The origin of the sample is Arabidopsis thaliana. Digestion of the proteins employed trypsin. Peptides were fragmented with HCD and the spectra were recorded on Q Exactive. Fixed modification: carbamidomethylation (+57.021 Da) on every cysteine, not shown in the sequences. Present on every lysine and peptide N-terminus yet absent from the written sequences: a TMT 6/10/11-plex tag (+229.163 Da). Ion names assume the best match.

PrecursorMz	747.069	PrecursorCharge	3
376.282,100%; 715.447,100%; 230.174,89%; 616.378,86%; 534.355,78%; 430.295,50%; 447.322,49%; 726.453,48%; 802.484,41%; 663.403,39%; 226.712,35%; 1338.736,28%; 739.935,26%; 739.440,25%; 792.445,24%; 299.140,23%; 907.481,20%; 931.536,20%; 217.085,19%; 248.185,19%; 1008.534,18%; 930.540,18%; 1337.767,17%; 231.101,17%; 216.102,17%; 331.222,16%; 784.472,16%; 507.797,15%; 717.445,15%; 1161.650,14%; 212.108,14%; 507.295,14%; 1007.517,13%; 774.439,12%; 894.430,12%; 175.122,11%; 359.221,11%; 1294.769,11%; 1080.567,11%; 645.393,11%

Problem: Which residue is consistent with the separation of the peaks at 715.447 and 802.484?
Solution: The observed gap, 87.037, agrees with the residue mass of serine (S), 87.032.

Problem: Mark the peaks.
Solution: y1 +K 376.282, y2 +A 447.322, y3 +S 534.355, y4 +E 663.403, y5 +E 792.445, y6 +D 907.481, y7 +T 1008.534, b1 +T 331.222, b2 +V 430.295, b3 +W 616.378, b4 +V 715.447, b5 +S 802.484, b6 +Q 930.540, y4-H2O 645.393, y5-H2O 774.439, b5-H2O 784.472, int SQ 216.102, int TD 217.085, int TE 231.101, cleaved tag 230.174, b6 M+1 931.536

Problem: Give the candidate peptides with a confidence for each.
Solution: TVWVSQTEATDEESAK
Certainty: 99%

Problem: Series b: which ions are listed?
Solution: b1, b2, b3, b4, b5 and b6.

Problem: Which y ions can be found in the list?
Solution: y1, y2, y3, y4, y5, y6 and y7.